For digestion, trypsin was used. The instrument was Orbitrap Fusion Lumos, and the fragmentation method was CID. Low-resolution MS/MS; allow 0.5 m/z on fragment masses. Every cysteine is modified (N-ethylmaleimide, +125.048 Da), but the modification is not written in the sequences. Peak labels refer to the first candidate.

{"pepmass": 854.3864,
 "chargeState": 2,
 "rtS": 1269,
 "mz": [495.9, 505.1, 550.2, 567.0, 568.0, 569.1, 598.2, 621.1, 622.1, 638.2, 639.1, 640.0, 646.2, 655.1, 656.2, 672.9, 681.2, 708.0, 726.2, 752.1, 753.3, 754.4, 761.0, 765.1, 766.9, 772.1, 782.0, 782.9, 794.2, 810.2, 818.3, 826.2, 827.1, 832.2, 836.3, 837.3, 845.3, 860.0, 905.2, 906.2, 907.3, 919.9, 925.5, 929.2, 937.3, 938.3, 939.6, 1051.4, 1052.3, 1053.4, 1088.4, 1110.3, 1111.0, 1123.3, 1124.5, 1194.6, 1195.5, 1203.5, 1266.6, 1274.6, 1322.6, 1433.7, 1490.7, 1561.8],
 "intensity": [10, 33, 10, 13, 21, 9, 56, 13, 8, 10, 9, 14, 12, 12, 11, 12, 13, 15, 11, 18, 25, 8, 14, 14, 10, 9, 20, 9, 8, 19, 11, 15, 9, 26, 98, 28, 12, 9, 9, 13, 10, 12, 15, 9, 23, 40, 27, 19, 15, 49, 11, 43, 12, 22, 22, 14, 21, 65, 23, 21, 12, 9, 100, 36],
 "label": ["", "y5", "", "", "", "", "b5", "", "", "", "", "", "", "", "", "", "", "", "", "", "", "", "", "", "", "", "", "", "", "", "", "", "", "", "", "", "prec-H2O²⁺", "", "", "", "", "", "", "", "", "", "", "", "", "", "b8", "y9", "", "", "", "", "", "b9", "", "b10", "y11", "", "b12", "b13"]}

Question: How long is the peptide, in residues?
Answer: 14 residues long.

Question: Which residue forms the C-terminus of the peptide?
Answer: Lysine, written K.

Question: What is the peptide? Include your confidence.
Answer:
  TRQPDYVCDATDAK: confident

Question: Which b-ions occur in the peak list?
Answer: b5, b8, b9, b10, b12 and b13.

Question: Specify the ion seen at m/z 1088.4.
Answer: The peak at m/z 1088.4 comes from b8, that is, the first 8 residues (TRQPDYVC), charge 1+.

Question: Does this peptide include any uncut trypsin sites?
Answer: After R2; 1 in total.